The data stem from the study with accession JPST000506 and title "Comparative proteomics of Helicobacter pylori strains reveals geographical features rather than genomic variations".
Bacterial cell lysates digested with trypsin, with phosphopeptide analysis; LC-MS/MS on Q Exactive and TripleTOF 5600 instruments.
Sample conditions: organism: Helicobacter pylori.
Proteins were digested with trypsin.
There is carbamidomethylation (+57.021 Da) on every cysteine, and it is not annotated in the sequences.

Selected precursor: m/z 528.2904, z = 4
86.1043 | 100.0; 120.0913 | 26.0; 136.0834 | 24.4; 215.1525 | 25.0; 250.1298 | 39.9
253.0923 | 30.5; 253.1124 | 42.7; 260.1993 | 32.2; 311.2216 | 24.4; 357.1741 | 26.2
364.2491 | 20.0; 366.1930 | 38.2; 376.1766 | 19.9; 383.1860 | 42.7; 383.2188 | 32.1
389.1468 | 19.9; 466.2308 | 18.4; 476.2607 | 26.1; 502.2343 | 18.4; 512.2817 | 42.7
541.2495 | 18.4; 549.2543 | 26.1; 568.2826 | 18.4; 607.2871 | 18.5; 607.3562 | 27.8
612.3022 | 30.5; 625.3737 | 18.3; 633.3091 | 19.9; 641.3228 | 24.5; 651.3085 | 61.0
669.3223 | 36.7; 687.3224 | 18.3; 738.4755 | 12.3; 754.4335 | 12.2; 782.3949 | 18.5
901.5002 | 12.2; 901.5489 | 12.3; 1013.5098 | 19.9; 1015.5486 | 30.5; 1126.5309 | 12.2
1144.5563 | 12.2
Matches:
* TPGLDGAGIALENYLLHDKI, probable
Calculated monoisotopic mass: 2109.1106 Da; Mass error: +10.4 ppm; Share of listed intensity explained: 34%; Bond coverage: 8 of 19; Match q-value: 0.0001; Protein match: Glucokinase (glk, O25731); Location: 317-336
Peak assignments:
260.1993,y2
357.1741,LEN internal
466.2308,b5-H2O
512.2817,y4
607.3562,y5-H2O
612.3022,b7
625.3737,y5
641.3228,a8
651.3085,b8-H2O
669.3223,b8
782.3949,b9
901.5002,y7
1015.5486,y8